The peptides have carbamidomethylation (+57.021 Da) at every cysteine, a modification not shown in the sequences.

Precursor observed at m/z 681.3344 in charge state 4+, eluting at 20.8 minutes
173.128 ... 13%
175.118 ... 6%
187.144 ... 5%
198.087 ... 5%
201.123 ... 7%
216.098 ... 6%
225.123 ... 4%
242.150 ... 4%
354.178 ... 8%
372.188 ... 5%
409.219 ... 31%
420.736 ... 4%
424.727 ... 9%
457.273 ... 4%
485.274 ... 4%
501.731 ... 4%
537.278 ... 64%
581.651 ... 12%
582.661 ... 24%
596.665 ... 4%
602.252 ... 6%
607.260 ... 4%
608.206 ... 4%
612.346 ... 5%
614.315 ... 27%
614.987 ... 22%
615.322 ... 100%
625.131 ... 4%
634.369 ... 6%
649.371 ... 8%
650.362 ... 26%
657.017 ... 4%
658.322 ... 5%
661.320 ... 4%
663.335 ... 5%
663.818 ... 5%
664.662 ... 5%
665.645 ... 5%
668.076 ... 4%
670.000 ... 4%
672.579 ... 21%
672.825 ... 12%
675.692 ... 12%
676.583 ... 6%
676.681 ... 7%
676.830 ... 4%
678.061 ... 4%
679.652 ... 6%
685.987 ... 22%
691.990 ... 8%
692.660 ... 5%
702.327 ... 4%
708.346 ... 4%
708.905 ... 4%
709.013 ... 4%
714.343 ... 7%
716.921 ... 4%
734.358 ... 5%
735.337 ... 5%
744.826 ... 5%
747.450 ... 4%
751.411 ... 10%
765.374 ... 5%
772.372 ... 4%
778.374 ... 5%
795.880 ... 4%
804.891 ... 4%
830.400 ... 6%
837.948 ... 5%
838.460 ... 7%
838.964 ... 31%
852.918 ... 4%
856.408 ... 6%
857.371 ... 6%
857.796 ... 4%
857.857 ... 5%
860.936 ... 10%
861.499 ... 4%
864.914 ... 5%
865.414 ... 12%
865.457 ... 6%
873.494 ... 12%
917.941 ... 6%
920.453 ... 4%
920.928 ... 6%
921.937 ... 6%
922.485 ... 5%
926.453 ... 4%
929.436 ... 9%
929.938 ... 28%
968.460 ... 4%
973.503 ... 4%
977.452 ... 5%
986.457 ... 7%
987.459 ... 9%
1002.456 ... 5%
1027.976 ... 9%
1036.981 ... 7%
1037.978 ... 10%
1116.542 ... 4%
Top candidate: EK(+114.04)LQEEMLQREEAENTLQSFR (confidence 99%)
Calculated monoisotopic mass: 2721.3028 Da
Precursor error: +2.1 ppm
Intensity explained: 27%
Backbone bonds with an ion: 11 of 20
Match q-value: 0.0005
Protein: Vimentin (VIM, P08670)
Location: 187-207
Organism: Homo sapiens
Ion assignments:
  175.12 y1
  409.22 y3
  537.28 y4
  650.36 y5
  751.41 y6
  865.46 y7
  860.94 y14²⁺
  926.45 y15²⁺
  372.19 b2
  485.27 b3
  1002.46 b7
  501.73 b7²⁺
  864.91 b13²⁺
  929.44 b14²⁺
  986.46 b15²⁺
  1036.98 b16²⁺
  795.88 y13-NH3²⁺
  917.94 y15-NH3²⁺
  354.18 b2-H2O
  856.41 b13-NH3²⁺
  920.93 b14-NH3²⁺
  1027.98 b16-H2O²⁺
  457.27 a3
  676.83 precursor-H2O⁴⁺

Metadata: The sample was sourced from Homo sapiens. The study develops proteome birthdating, which barcodes proteins by their time of synthesis with NeuCode isotopic lysine labels, to measure turnover and the age distribution of ubiquitinated proteins in human cells. These two runs are vehicle (DMSO) treated replicates. Recorded for this sample: treatment: vehicle (DMSO). Protein digestion was performed with trypsin. Fragmentation: HCD; instrument: Orbitrap Fusion Lumos.